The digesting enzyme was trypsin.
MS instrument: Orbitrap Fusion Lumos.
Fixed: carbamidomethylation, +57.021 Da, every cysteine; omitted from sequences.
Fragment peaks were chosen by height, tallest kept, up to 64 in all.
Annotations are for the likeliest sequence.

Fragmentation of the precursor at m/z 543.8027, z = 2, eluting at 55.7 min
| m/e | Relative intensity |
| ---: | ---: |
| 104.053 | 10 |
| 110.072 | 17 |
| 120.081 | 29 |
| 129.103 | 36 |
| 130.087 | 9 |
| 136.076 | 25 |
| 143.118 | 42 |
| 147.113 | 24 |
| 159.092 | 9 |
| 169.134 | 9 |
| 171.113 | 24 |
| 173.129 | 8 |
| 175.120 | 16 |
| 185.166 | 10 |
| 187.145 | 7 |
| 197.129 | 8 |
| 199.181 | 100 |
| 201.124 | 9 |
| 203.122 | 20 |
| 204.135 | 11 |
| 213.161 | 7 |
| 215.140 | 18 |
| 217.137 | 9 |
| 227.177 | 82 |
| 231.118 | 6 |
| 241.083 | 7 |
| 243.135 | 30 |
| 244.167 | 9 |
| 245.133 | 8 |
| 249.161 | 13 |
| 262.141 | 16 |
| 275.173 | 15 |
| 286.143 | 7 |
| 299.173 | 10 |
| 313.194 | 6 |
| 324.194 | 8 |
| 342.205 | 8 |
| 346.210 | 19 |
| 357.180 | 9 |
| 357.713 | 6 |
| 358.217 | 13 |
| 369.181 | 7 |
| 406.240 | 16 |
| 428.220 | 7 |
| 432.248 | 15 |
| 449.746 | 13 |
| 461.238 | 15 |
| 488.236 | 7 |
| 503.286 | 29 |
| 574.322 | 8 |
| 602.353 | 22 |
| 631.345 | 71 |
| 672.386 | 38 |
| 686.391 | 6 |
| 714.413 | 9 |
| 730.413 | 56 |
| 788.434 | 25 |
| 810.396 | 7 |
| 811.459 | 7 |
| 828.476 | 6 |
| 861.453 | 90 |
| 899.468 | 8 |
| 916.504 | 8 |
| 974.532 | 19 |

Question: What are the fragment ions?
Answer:
m/z 175.120: y_1
m/z 215.140: a_2
m/z 243.135: b_2
m/z 357.180: b_3
m/z 503.286: y_4
m/z 631.345: y_5
m/z 730.413: y_6

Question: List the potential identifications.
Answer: EINVQKEAR
How sure: 0.95

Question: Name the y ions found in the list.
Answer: y1, y4, y5 and y6.

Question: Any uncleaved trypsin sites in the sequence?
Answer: It contains 1, located after K6.